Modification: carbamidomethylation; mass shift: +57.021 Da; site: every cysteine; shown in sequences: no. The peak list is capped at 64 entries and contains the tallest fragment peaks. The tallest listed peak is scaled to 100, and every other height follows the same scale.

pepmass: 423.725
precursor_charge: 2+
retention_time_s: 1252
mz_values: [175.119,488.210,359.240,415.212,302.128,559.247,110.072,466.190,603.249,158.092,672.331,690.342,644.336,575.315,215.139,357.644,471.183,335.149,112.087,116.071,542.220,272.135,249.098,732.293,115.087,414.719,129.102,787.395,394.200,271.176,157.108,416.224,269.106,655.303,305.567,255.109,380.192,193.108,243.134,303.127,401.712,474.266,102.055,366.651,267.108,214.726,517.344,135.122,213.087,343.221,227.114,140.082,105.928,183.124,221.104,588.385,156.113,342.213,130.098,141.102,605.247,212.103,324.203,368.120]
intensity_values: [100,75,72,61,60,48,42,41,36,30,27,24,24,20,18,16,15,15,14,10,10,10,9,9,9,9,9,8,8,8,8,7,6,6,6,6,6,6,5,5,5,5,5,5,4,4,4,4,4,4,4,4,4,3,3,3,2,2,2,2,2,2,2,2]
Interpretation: RSEDALR (confidence 0.99)
Mods: none
Molecular formula: C33H59N13O13
Theoretical neutral mass: 845.4355 Da
Intensity explained: 56%
Bonds covered: 5 of 6
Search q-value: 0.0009
Neutral mass: 845.435 Da
Annotation:
102.055  immonium E
112.087  immonium R-NH3
157.108  y(1)-H2O
158.092  y(1)-NH3
175.119  y(1)
227.114  b(2)-NH3
271.176  y(2)-NH3
342.213  y(3)-NH3
359.240  y(3)
414.719  parent-H2O++
415.212  parent-NH3++
471.183  b(4)-NH3
474.266  y(4)
488.210  b(4)
542.220  b(5)-NH3
559.247  b(5)
644.336  a(6)
655.303  b(6)-NH3
672.331  b(6)
690.342  y(6)

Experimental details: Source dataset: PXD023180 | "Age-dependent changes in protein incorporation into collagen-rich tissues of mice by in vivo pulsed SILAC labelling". The origin of the sample is Mus musculus. The sample: treatment: pulsed SILAC heavy lysine diet. The protein sample was treated with trypsin for digestion. The method of fragmentation was HCD.